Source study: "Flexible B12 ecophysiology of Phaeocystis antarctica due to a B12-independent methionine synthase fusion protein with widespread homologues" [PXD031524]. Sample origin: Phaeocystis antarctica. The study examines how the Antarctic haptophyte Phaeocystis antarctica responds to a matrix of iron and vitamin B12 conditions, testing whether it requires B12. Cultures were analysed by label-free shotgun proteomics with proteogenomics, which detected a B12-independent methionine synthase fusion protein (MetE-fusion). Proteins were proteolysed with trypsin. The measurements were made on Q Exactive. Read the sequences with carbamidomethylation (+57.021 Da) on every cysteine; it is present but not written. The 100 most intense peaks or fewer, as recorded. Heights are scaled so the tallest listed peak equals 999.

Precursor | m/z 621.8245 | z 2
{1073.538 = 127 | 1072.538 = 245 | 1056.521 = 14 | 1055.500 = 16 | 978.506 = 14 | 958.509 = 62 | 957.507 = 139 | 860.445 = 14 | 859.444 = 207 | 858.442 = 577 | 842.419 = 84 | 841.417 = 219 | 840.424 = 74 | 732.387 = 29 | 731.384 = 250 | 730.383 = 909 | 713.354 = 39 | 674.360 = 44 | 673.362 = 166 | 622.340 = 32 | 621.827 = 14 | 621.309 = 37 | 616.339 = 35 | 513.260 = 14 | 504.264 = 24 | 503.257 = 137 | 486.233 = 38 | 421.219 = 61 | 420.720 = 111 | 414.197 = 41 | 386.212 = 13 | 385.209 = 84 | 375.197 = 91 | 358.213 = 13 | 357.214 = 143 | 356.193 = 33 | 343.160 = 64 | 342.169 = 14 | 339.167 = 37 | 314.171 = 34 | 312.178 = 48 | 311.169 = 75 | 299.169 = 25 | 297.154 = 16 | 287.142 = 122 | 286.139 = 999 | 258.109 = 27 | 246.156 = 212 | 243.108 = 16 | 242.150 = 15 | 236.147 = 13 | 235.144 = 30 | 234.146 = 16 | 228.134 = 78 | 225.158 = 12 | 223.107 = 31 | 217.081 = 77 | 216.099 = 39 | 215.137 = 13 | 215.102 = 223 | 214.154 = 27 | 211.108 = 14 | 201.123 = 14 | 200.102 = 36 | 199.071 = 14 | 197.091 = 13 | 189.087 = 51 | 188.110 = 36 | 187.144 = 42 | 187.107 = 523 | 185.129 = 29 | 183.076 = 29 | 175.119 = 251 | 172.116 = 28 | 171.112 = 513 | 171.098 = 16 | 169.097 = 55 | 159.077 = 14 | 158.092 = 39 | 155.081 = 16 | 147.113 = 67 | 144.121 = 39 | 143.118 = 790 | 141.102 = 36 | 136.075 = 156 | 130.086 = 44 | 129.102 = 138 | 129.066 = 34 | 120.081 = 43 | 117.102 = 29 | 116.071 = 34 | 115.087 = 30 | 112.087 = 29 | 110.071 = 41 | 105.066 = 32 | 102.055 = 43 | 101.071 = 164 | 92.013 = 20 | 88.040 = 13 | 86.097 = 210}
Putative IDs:
- AVDVQGGIQEAR 99%
Modifications: none
Mass error: -1.6 ppm
Explained intensity: 84%
Backbone bonds with an ion: 10 of 11
Source protein: CSD domain-containing protein (PANT1444_LOCUS2138, A0A7S0E1C4)
Location: 115-126
Protein's organism: Phaeocystis antarctica
Residues the ladder does not order: A1-V2
Fragment assignments: 175.12 y1; 246.16 y2; 375.20 y3; 503.26 y4; 616.34 y5; 673.36 y6; 730.38 y7; 858.44 y8; 957.51 y9; 1072.54 y10; 171.11 b2; 286.14 b3; 385.21 b4; 513.26 b5; 158.09 y1-NH3; 486.23 y4-NH3; 713.35 y7-NH3; 840.42 y8-H2O; 841.42 y8-NH3; 420.72 y8-H2O++; 1055.50 y10-NH3; 143.12 a2; 357.21 a4; 621.83 precursor++; 187.11 VD-CO internal; 214.15 IQ-CO internal; 215.10 VD internal; 228.13 VQ internal; 242.15 IQ internal; 243.11 QGG internal; 258.11 QE internal; 299.17 GIQ internal; 314.17 VDV internal; 343.16 DVQ internal; 356.19 QGGI internal; 86.10 imm L/I; 88.04 imm D; 101.07 imm Q; 102.06 imm E; 112.09 imm R-NH3; 144.12 a2 M+1; 172.12 b2 M+1; 188.11 VD-CO internal M+1; 287.14 b3 M+1; 358.21 a4 M+1; 386.21 b4 M+1; 421.22 y8-H2O++ M+1; 504.26 y4 M+1; 674.36 y6 M+1; 731.38 y7 M+1; 732.39 y7 M+2; 842.42 y8-NH3 M+1; 859.44 y8 M+1; 860.45 y8 M+2; 958.51 y9 M+1; 1073.54 y10 M+1